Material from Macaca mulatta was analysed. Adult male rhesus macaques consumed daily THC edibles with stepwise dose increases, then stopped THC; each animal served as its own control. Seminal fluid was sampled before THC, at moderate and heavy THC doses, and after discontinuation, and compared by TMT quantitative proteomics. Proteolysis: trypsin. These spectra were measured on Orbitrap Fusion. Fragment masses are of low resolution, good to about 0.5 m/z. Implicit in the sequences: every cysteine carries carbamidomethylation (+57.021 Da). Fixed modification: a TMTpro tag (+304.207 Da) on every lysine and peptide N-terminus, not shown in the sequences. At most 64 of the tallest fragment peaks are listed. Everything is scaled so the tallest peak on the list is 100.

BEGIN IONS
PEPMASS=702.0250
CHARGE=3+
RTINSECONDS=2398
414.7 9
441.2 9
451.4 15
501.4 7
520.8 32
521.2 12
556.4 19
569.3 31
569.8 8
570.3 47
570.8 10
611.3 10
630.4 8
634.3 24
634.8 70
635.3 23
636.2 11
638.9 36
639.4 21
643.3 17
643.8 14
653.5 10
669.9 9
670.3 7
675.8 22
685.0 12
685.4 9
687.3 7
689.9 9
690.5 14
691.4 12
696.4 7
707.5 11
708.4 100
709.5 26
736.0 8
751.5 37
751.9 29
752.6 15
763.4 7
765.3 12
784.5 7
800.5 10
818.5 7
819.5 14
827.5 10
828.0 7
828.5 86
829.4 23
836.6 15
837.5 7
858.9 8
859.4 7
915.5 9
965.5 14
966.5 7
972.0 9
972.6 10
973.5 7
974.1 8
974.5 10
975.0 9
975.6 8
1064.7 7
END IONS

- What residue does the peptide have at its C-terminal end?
  Lysine (K)

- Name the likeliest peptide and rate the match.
  EAEGHPDVEQPCK [99%]

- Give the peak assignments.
  414.7  b5^2+
451.4  y1
520.8  b7^2+
570.3  b8^2+
611.3  y2
634.3  b3
634.8  b9^2+
638.9  y8^2+
690.5  y3-H2O or b10-NH3^2+
707.5  y9^2+
708.4  y3
709.5  y3 isotope
736.0  y10^2+
800.5  y11^2+ or a5
819.5  y4-NH3
828.5  b5
829.4  b5 isotope
836.6  y4
837.5  y4 isotope
965.5  y5
966.5  y5 isotope
1064.7  y6